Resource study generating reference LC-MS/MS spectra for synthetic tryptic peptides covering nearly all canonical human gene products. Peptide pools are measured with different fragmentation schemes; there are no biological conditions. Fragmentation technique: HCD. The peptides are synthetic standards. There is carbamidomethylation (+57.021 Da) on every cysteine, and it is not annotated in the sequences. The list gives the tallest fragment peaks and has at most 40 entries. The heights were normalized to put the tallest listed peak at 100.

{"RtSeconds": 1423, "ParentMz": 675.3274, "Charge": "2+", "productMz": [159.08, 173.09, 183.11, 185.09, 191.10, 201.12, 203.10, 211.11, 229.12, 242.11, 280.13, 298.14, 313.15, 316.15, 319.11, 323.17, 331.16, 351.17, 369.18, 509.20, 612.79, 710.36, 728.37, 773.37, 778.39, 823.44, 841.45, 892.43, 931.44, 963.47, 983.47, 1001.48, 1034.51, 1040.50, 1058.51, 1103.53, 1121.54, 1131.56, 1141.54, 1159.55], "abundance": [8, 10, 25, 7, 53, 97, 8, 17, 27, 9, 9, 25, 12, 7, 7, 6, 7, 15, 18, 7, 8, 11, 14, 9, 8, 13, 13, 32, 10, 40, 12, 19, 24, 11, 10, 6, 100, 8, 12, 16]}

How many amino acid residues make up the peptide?
The peptide is 13 residues long.

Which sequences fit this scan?
EVSAANRLCGTTA
Estimated probability: 99%

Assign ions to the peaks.
* 159.08 = internal-SA
* 173.09 = y2-H2O
* 185.09 = internal-TT-H2O
* 191.10 = y2
* 201.12 = a2
* 203.10 = internal-TT
* 211.11 = b2-H2O
* 229.12 = b2
* 298.14 = b3-H2O
* 316.15 = b3
* 319.11 = internal-CGT
* 331.16 = y4-H2O
* 369.18 = b4-H2O
* 509.20 = y5
* 710.36 = b7-H2O
* 728.37 = b7
* 778.39 = y7
* 823.44 = b8-H2O
* 841.45 = b8
* 892.43 = y8
* 963.47 = y9
* 983.47 = b9-H2O
* 1001.48 = b9
* 1034.51 = y10
* 1040.50 = b10-H2O
* 1058.51 = b10
* 1103.53 = y11-H2O
* 1121.54 = y11
* 1131.56 = a11
* 1141.54 = b11-H2O
* 1159.55 = b11

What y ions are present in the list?
y2, y5, y7, y8, y9, y10 and y11.

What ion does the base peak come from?
The peak at m/z 1121.54 belongs to y11, i.e. the last 11 residues (SAANRLCGTTA), charge 1+.

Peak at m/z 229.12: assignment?
m/z 229.12 represents b2, namely the first 2 residues (EV), charge 1+.

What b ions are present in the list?
b2, b3, b7, b8, b9, b10 and b11.